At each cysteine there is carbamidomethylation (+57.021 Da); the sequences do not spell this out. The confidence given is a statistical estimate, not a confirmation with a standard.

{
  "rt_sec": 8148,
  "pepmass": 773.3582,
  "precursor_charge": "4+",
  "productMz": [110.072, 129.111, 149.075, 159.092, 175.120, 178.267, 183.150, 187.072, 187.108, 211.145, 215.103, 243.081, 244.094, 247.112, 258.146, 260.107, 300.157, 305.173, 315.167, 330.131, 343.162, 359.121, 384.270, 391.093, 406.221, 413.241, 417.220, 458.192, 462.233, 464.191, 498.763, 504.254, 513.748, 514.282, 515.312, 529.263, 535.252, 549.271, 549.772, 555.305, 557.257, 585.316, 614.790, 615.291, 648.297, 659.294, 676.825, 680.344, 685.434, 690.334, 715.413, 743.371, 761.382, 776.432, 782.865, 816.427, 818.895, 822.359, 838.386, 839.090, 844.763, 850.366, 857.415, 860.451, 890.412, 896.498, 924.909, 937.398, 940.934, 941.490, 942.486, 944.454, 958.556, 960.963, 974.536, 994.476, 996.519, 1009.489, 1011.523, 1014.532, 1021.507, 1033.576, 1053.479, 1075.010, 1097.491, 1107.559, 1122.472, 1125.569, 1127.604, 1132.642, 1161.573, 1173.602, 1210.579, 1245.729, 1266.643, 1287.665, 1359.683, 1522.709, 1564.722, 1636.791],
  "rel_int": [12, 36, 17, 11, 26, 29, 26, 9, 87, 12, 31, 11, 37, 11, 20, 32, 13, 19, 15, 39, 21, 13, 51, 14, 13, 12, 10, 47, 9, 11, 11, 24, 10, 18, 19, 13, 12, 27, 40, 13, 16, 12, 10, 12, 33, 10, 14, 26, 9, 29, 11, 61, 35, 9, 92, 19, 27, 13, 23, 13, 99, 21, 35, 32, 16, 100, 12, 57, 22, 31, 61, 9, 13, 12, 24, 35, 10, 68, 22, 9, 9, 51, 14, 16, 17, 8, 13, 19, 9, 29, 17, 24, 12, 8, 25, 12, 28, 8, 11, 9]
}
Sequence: MQYYLHNFLTSQPDMNLHNPEVQDR
Estimated probability: 90%
Modifications: none
Chemical formula: C135H200N38O42S2
Precursor error: -2.8 ppm
Matched intensity: 18%
Bond coverage: 11 of 24
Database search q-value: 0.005
Protein: Alpha-glucosidase protein (aglA, Q2KCC1)
Position in protein: 167-191
Protein's organism: Rhizobium etli
Order not fixed by the main ion series: M1-Q2, Y3-F8, S11-Q12, P13-D14, M15-N16, P20-D24
Peak labels:
m/z 782.865: y13^2+
m/z 743.371: y6
m/z 994.476: y8
m/z 857.415: y7
m/z 260.107: b2
m/z 175.120: y1
m/z 838.386: y14-17^2+
m/z 940.934: y16^2+
m/z 1097.491: b8
m/z 890.412: y15^2+
m/z 676.825: y11^2+
m/z 1210.579: b9
m/z 110.072: imm H
m/z 243.081: b2-17
m/z 1564.722: y13
m/z 944.454: y23^3+
m/z 1107.559: y9

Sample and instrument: Organism(s): Rhizobium etli CFN 42. Conditions of this sample: strain: CFN42; material: free-living cells; setting: free-living culture; time: 6 h growth; medium: minimal medium with ammonium chloride and succinate. The proteins had been digested by trypsin. Mass spectrometer: LTQ. Fragmentation method: HCD.